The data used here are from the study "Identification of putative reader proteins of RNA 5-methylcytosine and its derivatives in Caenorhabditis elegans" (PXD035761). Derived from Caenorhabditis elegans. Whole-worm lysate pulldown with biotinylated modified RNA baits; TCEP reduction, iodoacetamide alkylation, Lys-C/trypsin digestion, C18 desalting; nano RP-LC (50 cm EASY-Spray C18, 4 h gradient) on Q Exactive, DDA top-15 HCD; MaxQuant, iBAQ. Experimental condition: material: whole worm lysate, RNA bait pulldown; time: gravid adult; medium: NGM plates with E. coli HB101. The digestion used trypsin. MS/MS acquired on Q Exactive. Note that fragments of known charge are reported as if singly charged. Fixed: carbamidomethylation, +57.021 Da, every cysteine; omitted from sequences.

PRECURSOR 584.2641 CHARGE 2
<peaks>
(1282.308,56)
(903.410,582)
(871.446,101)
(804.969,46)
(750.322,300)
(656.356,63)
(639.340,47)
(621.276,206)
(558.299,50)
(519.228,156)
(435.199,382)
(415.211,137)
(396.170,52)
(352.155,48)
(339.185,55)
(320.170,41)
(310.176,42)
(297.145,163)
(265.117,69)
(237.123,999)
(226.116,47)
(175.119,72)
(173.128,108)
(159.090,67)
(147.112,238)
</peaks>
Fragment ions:
y1 +K: 147.11
y2 +Y: 310.18
y4 +TF: 558.30
y7 +SEE: 903.41
b2 +TY: 265.12
b3 +S: 352.16
a2: 237.12
Shortlist:
#1 TYSEETFYK: confident, 99%
PTMs: none | Calculated mass: 1166.5132 Da | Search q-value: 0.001 | Protein: DH domain-containing protein (rhgf-3, A0A0K3AQN0) | Residues: 981-989 | Organism: Caenorhabditis elegans | Measured neutral mass: 1166.514 Da